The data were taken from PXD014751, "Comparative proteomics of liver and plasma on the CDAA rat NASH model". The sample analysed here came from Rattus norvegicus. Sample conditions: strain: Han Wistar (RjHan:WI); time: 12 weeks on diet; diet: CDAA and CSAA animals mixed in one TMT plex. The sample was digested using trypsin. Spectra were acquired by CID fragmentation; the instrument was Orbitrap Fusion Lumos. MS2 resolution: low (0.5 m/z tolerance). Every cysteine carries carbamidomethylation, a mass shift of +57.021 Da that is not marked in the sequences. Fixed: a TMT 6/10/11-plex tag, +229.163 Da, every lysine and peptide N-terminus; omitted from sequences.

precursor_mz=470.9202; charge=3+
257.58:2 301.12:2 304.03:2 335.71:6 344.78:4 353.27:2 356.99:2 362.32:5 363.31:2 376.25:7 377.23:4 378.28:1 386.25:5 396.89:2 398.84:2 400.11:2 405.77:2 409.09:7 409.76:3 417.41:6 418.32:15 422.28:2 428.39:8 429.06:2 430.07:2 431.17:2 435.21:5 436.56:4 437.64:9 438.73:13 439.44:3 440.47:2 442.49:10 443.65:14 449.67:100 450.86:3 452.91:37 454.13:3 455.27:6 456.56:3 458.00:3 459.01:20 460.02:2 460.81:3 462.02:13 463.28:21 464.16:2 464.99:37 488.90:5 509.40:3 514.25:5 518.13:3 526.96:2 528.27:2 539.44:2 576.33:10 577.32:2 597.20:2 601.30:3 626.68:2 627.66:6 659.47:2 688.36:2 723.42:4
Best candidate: M(+15.99)HSSM(+15.99)LSK
Chance of being right: 0.99
Modified residues: oxidation on M1 and oxidation on M5; Monoisotopic mass: 1409.7413 Da; Matched intensity: 45%; Bonds covered: 6 of 7; Precursor neutral mass: 1409.739 Da
Fragment ions:
* 376.25 = y1
* 418.32 = b5²⁺
* 449.67 = y6²⁺
* 463.28 = y2
* 464.16 = y2 isotope
* 464.99 = prec-H2O³⁺
* 514.25 = b2
* 576.33 = y3
* 577.32 = y3 isotope
* 601.30 = b3
* 688.36 = b4
* 723.42 = y4